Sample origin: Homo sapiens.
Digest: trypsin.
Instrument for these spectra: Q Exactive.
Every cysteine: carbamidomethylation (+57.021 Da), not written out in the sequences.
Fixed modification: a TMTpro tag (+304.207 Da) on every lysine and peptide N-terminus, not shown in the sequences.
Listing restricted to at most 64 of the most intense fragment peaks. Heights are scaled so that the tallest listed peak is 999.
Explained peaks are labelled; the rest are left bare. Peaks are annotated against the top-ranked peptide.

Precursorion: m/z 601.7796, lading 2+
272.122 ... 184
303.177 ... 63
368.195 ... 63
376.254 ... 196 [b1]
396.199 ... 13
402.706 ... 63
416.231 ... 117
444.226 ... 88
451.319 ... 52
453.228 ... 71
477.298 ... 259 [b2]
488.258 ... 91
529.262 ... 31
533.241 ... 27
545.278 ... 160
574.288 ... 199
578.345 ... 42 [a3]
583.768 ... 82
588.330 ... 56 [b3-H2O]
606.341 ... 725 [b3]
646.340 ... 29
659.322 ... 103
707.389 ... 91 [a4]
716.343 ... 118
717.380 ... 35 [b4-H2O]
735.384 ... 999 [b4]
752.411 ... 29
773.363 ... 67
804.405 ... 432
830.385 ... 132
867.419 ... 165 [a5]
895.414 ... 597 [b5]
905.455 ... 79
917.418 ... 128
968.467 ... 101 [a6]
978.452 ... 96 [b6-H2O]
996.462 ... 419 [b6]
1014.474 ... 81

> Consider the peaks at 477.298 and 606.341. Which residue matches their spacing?
A difference of 129.043 is observed; it matches glutamate (E), residue mass 129.043.

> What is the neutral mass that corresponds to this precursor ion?
1201.545 Da, obtained as 2 × (m/z − 1.00728).

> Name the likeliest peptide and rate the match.
1) ATEECTST	very high

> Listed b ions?
b1, b2, b3, b4, b5 and b6.